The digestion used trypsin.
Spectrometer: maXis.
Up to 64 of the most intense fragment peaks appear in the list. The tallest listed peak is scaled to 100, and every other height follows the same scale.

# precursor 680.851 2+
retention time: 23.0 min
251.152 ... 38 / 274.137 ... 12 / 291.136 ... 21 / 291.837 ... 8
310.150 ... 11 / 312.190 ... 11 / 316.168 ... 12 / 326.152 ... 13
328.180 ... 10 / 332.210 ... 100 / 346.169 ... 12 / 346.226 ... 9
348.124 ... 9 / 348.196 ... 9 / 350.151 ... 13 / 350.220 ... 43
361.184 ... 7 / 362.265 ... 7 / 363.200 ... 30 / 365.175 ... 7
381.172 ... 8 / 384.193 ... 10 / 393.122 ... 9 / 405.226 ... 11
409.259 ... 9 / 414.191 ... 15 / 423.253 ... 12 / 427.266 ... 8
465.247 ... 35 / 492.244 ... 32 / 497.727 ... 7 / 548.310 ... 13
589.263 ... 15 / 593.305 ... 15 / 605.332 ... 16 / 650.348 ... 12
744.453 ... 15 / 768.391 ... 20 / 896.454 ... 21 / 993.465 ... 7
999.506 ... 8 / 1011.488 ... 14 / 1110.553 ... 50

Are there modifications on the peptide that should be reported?
No, nothing to report.

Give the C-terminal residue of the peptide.
Arginine (R)

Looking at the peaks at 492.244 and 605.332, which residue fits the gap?
The spacing comes out at 113.088. That corresponds to leucine or isoleucine (L/I), residue mass 113.084.

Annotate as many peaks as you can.
251.152 (b2) | 332.210 (b3-H2O) | 346.169 (y3-NH3) | 350.220 (b3) | 363.200 (y3) | 465.247 (b4) | 492.244 (y4) | 497.727 (y8-NH3++) | 593.305 (b5) | 605.332 (y5) | 768.391 (y6) | 896.454 (y7) | 993.465 (y8-H2O) | 1011.488 (y8) | 1110.553 (y9)

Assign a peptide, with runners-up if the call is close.
* HLVDQYLESTR: high

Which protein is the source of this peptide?
NADH dehydrogenase [ubiquinone] 1 beta subcomplex subunit 10-B (LOC123436338, M0Z0W7), residues 121 to 131.